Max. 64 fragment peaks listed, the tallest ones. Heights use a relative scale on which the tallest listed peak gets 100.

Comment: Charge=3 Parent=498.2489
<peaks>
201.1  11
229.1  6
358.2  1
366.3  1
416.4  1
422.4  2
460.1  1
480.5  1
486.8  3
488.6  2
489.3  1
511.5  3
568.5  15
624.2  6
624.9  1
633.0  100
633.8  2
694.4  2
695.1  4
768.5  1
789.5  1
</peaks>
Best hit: DIENNQAMVFRR
Confidence: 0.90
PTMs: none; Monoisotopic mass: 1491.7252 Da; Precursor mass error: -0.3 ppm; Share of listed intensity explained: 81%; Precursor neutral mass: 1491.725 Da; Stretches of unproven order: D1-I2, N5-R12
Peaks accounted for: 201.1 a2, 229.1 b2, 511.5 y8 2+, 568.5 y9 2+, 633.0 y10 2+

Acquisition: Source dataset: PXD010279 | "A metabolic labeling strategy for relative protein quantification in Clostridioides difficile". The sample under study is from Clostridioides difficile 630. The study establishes 15N metabolic labeling for relative protein quantification in Clostridioides difficile 630Δerm. Cytosolic proteomes of cells grown in complex medium (BHI) and two minimal media (CDMM, CDCM), harvested in late exponential and early stationary phase in biological triplicates, were spiked with a 15N-labelled heavy standard and compared with label-free quantification (NSAF, LFQ). Sample conditions: strain: 630Δerm; material: cells; extract: cytosolic protein fraction; medium: brain heart infusion (BHI) complex medium; time: late exponential phase; internal standard: 15N-labelled cells grown on 15N-CDCM. Proteins were subjected to digestion with trypsin. Acquired on LTQ Orbitrap Velos with CID. Fragments were measured at unit resolution, so match them within 0.5 m/z.